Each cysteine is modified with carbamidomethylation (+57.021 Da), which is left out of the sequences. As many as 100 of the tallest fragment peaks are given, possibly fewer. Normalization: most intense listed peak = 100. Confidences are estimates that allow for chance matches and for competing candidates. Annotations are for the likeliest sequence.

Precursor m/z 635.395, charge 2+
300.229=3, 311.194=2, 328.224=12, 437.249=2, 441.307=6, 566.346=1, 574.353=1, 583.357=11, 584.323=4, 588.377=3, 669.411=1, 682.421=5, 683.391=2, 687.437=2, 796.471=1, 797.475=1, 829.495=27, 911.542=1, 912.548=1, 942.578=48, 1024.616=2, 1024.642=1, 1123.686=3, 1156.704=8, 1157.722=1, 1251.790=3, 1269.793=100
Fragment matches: 1269.793 parent+ | 942.578 y8+ | 829.495 y7+ | 328.224 b2+ | 583.357 y5+ | 1156.704 y9+ | 441.307 b3+ | 682.421 y6+ | 588.377 b4+ | 300.229 a2+ | 1123.686 b9+ | 1024.616 b8+ | 687.437 b5+ | 311.194 b2-NH3+ | 437.249 internal VSHI | 912.548 b7+ isotope | 911.542 b7+
Best match: LK[+86.0368]LFVSHIVK (90%)
Mods: hydroxyisobutyrylation on K2 | Chemical formula: C62H104N14O14 | Monoisotopic mass: 1268.7856 Da | From protein: Cytochrome P450 2J5 (Cyp2j5, O54749) | Protein positions: 254-263 | Species: Mus musculus

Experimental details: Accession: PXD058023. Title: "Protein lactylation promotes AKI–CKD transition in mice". Sample origin: Mus musculus. Experimental condition: material: kidney. Protease used: trypsin. Instrument used: timsTOF Pro. Fragment peaks have been charge-reduced to 1+ wherever their charge could be determined.